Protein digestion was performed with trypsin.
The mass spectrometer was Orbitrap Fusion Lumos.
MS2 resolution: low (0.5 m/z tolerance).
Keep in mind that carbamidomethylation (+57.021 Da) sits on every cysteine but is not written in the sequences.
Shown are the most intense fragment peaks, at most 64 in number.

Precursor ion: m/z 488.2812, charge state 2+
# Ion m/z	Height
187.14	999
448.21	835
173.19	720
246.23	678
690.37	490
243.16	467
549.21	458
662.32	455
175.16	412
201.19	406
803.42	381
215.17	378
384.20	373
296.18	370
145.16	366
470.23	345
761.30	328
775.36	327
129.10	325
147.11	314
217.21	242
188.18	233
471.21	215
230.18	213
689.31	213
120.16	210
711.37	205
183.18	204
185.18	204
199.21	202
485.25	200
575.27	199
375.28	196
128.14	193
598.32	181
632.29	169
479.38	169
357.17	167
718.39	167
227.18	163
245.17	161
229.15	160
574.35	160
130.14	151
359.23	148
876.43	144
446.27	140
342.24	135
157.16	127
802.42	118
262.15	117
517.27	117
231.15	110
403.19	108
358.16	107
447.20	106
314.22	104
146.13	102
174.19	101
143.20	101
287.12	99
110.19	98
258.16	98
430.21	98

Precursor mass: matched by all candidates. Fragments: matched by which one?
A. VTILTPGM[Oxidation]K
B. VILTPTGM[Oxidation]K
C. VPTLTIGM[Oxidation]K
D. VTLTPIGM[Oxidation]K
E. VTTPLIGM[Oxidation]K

A.

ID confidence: 99%
Fragment matches: 147.11 is y1+, 448.21 is y4+, 549.21 is y5+, 662.32 is y6+, 775.36 is y7+, 876.43 is y8+, 201.19 is b2+, 314.22 is b3+, 129.10 is y1-H2O+, 183.18 is b2-H2O+, 296.18 is b3-H2O+, 173.19 is a2+, 479.38 is prec-H2O++